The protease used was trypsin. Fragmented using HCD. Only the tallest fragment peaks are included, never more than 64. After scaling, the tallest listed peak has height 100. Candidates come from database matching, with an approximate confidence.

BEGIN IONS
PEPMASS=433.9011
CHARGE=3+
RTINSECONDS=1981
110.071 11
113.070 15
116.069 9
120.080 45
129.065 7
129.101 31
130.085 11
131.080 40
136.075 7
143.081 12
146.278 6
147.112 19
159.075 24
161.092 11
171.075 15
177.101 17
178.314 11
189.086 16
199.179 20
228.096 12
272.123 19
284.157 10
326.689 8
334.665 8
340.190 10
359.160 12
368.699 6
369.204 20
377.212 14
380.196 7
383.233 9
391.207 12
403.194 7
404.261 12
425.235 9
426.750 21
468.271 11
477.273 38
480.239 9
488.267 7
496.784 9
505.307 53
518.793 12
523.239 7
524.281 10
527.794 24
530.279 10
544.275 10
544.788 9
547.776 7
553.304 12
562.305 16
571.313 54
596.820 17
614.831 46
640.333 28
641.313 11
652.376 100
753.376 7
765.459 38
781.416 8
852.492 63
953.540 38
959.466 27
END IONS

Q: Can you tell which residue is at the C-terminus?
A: K = lysine.

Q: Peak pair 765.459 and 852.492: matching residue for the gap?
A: Spacing 87.033 -> serine (S), residue mass 87.032.

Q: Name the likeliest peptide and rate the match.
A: ASSTTSLFTTRK
Certainty: secure

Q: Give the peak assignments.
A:
m/z 147.112: y1
m/z 404.261: y3
m/z 505.307: y4
m/z 652.376: y5
m/z 326.689: y5 2+
m/z 765.459: y6
m/z 383.233: y6 2+
m/z 852.492: y7
m/z 426.750: y7 2+
m/z 953.540: y8
m/z 477.273: y8 2+
m/z 527.794: y9 2+
m/z 571.313: y10 2+
m/z 614.831: y11 2+
m/z 159.075: b2
m/z 129.101: y1-H2O
m/z 130.085: y1-NH3
m/z 468.271: y8-H2O 2+
m/z 518.793: y9-H2O 2+
m/z 562.305: y10-H2O 2+
m/z 228.096: b3-H2O
m/z 131.080: a2
m/z 161.092: int. ST-CO
m/z 171.075: int. ST-H2O
m/z 189.086: int. ST
m/z 120.080: immonium F

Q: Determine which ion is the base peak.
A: For m/z 652.376, the assignment is y5: the last 5 residues (FTTRK), charge 1+.